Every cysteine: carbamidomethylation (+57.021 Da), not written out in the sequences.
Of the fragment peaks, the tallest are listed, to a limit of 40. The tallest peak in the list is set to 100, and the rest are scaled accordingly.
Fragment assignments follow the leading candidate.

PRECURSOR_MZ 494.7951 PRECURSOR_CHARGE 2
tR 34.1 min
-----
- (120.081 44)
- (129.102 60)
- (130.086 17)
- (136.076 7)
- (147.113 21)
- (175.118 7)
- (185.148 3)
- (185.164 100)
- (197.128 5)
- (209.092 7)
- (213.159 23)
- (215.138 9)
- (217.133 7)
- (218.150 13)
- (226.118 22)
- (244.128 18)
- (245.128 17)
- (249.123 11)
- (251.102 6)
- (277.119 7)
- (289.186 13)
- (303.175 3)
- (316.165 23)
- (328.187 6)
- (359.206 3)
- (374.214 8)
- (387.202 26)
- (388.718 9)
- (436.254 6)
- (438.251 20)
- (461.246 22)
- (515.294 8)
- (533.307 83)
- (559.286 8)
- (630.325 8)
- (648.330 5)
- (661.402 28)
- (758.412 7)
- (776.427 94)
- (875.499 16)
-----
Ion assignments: {"F immonium": 120.081, "y(1)-H2O": 129.102, "y(1)-NH3": 130.086, "y(1)": 147.113, "a(2)": 185.164, "b(2)": 213.159, "int. PF-CO": 217.133, "y(2)": 218.150, "int. DK": 244.128, "int. PF": 245.128, "y(3)": 289.186, "int. PFA": 316.165, "b(3)": 328.187, "int. PFAA": 387.202, "y(7)++": 388.718, "y(4)": 436.254, "y(8)++": 438.251, "y(5)": 533.307, "y(6)": 661.402, "y(7)-H2O": 758.412, "y(7)": 776.427, "y(8)": 875.499}
Candidates:
1. LVDKPFAAK, probability 0.99
Theoretical neutral mass: 987.5753 Da; Explained intensity: 81%; Source protein: Four and a half LIM domains protein 2 (FHL2, Q14192); Protein's organism: Homo sapiens; Order not shown by the fragments: none

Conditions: The specimen is from Homo sapiens. Fragmentation = HCD.